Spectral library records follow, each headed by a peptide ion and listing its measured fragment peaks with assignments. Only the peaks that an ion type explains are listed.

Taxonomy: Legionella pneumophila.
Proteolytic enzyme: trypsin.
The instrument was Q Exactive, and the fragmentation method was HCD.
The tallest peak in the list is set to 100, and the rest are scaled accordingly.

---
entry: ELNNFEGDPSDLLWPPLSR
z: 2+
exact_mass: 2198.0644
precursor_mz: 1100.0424
mz: [120.0810, 159.0917, 175.1189, 211.1441, 215.1390, 225.1232, 228.1342, 229.0931, 243.1336, 262.1185, 262.1509, 277.1181, 300.1187, 339.1661, 357.1765, 376.1610, 413.2031, 453.2090, 454.1935, 471.2201, 472.2875, 505.2041, 526.2869, 551.3302, 552.3138, 569.3404, 600.2777, 601.2599, 618.2878, 712.3670, 755.4196, 868.5046, 902.3495, 919.3781, 981.5876, 1280.6996, 1395.7284, 1452.7480, 1581.7888]
I: [4, 1, 3, 1, 2, 1, 1, 3, 2, 1, 3, 1, 2, 2, 1, 2, 1, 2, 3, 2, 4, 1, 2, 2, 2, 100, 5, 1, 3, 2, 13, 3, 1, 1, 3, 16, 1, 5, 3]
assignment: ["imm(F)", "imm(W)", "y1", "int PL", "a2", "b2-H2O", "int LN", "int NN", "b2", "int NF", "y2", "int FE", "int DPS", "b3-H2O", "b3", "int NNF", "int PSDL", "b4-H2O", "b4-NH3", "b4", "y4", "int NNFE", "int PSDLL", "y5-H2O", "y5-NH3", "y5", "b5-H2O", "b5-NH3", "b5", "int PSDLLW", "y6", "y7", "b8-NH3", "b8", "y8", "y11", "y12", "y13", "y14"]
Certainty: 99%